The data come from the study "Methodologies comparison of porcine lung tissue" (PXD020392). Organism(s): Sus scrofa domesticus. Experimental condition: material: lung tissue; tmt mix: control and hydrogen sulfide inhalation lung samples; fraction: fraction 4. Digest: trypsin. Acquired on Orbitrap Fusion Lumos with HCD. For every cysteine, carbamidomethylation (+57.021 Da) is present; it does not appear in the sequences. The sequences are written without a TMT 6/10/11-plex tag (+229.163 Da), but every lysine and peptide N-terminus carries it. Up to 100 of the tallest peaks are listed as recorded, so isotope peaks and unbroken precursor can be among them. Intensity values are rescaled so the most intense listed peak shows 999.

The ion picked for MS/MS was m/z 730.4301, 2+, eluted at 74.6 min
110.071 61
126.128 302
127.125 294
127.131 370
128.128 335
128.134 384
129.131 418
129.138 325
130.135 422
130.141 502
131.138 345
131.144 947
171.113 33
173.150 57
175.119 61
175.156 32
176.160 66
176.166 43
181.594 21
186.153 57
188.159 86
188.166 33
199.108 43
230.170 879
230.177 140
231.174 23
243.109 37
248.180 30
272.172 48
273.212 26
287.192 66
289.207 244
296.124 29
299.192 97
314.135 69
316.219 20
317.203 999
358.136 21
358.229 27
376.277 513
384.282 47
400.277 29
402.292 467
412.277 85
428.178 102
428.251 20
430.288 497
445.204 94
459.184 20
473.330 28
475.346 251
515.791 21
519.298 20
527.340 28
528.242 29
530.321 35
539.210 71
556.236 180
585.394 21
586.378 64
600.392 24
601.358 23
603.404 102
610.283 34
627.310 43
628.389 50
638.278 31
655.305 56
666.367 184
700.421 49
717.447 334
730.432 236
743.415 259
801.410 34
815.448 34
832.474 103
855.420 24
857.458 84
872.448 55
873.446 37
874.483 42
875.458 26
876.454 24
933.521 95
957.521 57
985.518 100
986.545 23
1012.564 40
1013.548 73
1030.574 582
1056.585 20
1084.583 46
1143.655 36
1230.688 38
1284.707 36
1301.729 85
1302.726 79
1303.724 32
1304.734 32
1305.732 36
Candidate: SIPTDNQVK [confident]
PTMs: only the fixed ones
Elemental formula: C58[13C]8H112N14[15N]2O20
Theoretical neutral mass: 1458.8448 Da
Backbone bonds with an ion: 8 of 8
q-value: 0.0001
Order taken from the database: none
Fragment assignments:
| m/z | ion |
|---|---|
| 317.20 | b1 |
| 131.14 | tag reporter |
| 230.17 | intact tag |
| 1030.57 | y7 |
| 376.28 | y1 |
| 130.14 | tag reporter |
| 430.29 | b2 |
| 402.29 | a2 |
| 130.14 | tag reporter |
| 129.13 | tag reporter |
| 128.13 | tag reporter |
| 127.13 | tag reporter |
| 131.14 | tag reporter |
| 128.13 | tag reporter |
| 717.45 | y4 |
| 129.14 | tag reporter |
| 126.13 | tag reporter |
| 127.13 | tag reporter |
| 743.42 | b5 |
| 475.35 | y2 |
| 289.21 | a1 |
| 730.43 | prec²⁺ |
| 556.24 | internal-PTDNQ |
| 832.47 | y5 |
| 603.40 | y3 |
| 428.18 | internal-PTDN |
| 985.52 | b7 |
| 933.52 | y6 |
| 412.28 | b2-H2O |
| 857.46 | b6 |
| 1013.55 | y7-NH3 |
| 314.14 | internal-PTD |
| 586.38 | y3-NH3 |
| 957.52 | a7 |
| 655.31 | internal-PTDNQV |
| 628.39 | b4 |
| 700.42 | y4-NH3 |
| 1084.58 | b8 |
| 199.11 | internal-PT |
| 1012.56 | y7-H2O |
| 243.11 | internal-NQ |
| 1143.66 | y8 |
| 815.45 | y5-NH3 |
| 171.11 | internal-PT-CO |
| 296.12 | internal-PTD-H2O |
| 527.34 | b3 |
| 600.39 | a4 |
| 231.17 | intact tag M+1 |
| 585.39 | y3-H2O |
| 515.79 | y7²⁺ |
| 358.14 | internal-DNQ |
| 459.18 | internal-TDNQ |
| 1056.59 | a8 |